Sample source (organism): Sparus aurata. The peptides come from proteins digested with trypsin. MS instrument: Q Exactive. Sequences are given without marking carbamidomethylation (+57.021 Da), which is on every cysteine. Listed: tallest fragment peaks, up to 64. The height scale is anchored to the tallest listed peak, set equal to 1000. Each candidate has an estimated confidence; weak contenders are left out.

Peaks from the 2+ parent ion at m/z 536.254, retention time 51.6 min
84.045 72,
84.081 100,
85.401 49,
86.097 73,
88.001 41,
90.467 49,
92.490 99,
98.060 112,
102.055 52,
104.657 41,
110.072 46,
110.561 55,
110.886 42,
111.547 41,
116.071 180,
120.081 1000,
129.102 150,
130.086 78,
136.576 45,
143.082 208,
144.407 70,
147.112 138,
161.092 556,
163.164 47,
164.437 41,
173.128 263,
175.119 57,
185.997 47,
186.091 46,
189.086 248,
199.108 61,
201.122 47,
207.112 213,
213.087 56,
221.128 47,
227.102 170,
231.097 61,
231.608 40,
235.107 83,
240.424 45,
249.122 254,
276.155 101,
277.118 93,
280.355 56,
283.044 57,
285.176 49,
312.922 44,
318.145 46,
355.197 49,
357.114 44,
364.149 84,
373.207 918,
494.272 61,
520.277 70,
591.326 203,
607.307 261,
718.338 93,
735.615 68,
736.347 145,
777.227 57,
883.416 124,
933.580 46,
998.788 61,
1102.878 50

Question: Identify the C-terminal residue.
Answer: It is lysine (K).

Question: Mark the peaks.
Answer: Imm-E-H2O at 84.045, Imm-K-NH3 at 84.081, Imm-E at 102.055, Imm-F at 120.081, y1-H2O at 129.102, y1-NH3 at 130.086, y1 at 147.112, a2 at 161.092, b2 at 189.086, int PE-CO at 199.108, int SF-CO at 207.112, int PE at 227.102, int SF at 235.107, int FE-CO at 249.122, y2 at 276.155, int FE at 277.118, b3-H2O at 318.145, y3-H2O at 355.197, int SFE at 364.149, y3 at 373.207, y4 at 520.277, y5 at 607.307, y6-H2O at 718.338, y6 at 736.347, y7 at 883.416

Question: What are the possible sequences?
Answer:
1. TSFESFPEK | high, 99%

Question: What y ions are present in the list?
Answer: y1, y2, y3, y4, y5, y6 and y7.

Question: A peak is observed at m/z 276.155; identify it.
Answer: At m/z 276.155: y2, corresponding to the last 2 residues (EK), charge 1+.

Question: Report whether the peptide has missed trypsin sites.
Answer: None present.